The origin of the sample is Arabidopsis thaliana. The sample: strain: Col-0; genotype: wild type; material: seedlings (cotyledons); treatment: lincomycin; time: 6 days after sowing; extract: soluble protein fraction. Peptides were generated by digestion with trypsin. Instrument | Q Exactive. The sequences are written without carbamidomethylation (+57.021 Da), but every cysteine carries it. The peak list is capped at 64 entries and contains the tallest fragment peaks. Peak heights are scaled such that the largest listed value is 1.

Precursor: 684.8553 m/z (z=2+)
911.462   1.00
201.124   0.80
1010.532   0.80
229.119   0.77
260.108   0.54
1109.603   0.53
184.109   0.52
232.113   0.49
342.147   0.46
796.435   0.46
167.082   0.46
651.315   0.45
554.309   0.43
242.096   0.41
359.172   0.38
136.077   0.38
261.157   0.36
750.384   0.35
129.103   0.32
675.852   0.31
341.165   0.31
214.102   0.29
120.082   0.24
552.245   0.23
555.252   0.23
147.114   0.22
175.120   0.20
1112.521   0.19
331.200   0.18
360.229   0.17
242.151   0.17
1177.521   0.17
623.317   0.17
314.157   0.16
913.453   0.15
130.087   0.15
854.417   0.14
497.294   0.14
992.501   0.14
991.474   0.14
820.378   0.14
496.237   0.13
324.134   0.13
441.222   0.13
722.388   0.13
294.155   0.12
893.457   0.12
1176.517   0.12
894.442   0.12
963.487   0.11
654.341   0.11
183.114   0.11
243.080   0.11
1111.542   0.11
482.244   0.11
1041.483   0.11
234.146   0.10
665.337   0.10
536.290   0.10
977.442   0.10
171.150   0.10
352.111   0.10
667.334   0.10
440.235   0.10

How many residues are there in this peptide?
12 residues long.

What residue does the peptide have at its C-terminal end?
Lysine, symbol K.

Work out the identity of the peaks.
  129.103 y_1-18
  130.087 y_1-17
  147.114 y_1
  201.124 internal DI-28
  229.119 internal DI
  232.113 a_2
  242.096 b_2-18
  243.080 b_2-17
  260.108 b_2
  261.157 y_2
  324.134 internal EGH
  341.165 b_3-18
  342.147 b_3-17
  360.229 y_3
  440.235 b_4-18
  441.222 b_4-17
  496.237 b_9-18^2
  554.309 y_5
  665.337 y_6-18
  675.852 precursor-18^2
  796.435 y_7
  854.417 b_8-18
  893.457 y_8-18
  894.442 y_8-17
  911.462 y_8
  991.474 b_9-18
  1010.532 y_9
  1109.603 y_10

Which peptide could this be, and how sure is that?
QMVVDIEGHVNK
Reliability: high

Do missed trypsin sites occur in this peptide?
No, none.

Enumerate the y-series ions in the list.
y1, y2, y3, y5, y7, y8, y9 and y10.